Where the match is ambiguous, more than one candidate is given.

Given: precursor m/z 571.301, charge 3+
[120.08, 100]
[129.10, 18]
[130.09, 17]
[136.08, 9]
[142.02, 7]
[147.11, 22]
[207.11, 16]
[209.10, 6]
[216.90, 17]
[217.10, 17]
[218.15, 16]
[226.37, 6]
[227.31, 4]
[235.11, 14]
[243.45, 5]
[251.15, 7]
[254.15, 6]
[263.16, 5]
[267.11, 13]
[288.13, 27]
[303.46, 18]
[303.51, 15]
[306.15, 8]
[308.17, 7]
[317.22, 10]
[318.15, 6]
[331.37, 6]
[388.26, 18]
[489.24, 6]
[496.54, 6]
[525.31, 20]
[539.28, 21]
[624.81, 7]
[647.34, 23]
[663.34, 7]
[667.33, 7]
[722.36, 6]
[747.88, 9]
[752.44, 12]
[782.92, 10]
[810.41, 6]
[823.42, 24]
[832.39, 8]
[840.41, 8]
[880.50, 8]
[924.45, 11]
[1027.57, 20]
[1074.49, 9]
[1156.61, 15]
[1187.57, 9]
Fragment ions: 120.08 imm(F), 288.13 b3-H2O, 647.34 y11^2, 147.11 y1, 1027.57 y9, 525.31 y5, 388.26 y4, 129.10 y1-H2O, 217.10 b2-H2O, 130.09 y1-NH3, 218.15 y2, 207.11 a2, 1156.61 y10, 235.11 b2, 267.11 HE internal, 752.44 y7, 317.22 y3, 782.92 y14^2, 747.88 b13^2, 1187.57 b10, 1074.49 b9, 832.39 b7, 306.15 b3, 880.50 y8, 251.15 IH internal, 308.17 HAV internal, 667.33 b6-H2O, 209.10 HA internal, 263.16 y5^2
Leading candidate: FSAIHEFQNLHAVAK
Probability correct: 0.99
PTMs: none
Formula: C79H118N22O21
Monoisotopic mass: 1710.8842 Da
Cleavages seen: 14 of 14
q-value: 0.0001
Stretches of unproven order: none

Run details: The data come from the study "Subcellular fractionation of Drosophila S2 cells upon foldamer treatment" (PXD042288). Species sampled: Drosophila melanogaster. Sample details: material: cultured cells; medium: Schneider's Drosophila medium; time: 48 h. enzyme=trypsin. Which instrument and fragmentation? Q Exactive HF and HCD.